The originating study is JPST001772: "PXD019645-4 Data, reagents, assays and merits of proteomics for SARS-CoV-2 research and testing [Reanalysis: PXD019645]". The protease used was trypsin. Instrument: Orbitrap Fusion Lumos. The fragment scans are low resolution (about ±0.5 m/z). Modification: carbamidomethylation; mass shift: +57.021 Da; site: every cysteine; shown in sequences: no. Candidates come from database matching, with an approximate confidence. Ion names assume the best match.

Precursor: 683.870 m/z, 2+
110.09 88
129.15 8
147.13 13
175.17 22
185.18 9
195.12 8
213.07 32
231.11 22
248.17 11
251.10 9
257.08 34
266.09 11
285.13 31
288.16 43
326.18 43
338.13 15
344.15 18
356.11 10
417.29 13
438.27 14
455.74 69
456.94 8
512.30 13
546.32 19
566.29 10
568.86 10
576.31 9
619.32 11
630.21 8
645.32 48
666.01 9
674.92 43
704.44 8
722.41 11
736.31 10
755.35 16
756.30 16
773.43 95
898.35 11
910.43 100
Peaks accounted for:
| m/z | ion |
|---|---|
| 175.17 | y1+ +R |
| 288.16 | y2+ +L |
| 417.29 | y3+ +E |
| 546.32 | y4+ +E |
| 645.32 | y5+ +V |
| 773.43 | y6+ +Q |
| 910.43 | y7+ +H |
| 455.74 | y7++ |
| 512.30 | y8++ +L |
| 568.86 | y9++ +L |
| 619.32 | y10++ +T |
| 231.11 | b2+ +ET |
| 344.15 | b3+ +L |
| 722.41 | b6+ +LHQ |
| 213.07 | b2-H2O+ |
| 326.18 | b3-H2O+ |
| 576.31 | b5-H2O+ |
| 704.44 | b6-H2O+ |
| 674.92 | precursor-H2O++ |
| 110.09 | H immonium |
Peptide matches:
1. ETLLHQVEELR - confident
Modified residues: none; Calculated mass: 1365.7252 Da; Backbone bonds with an ion: 10 of 10; Precursor neutral mass: 1365.725 Da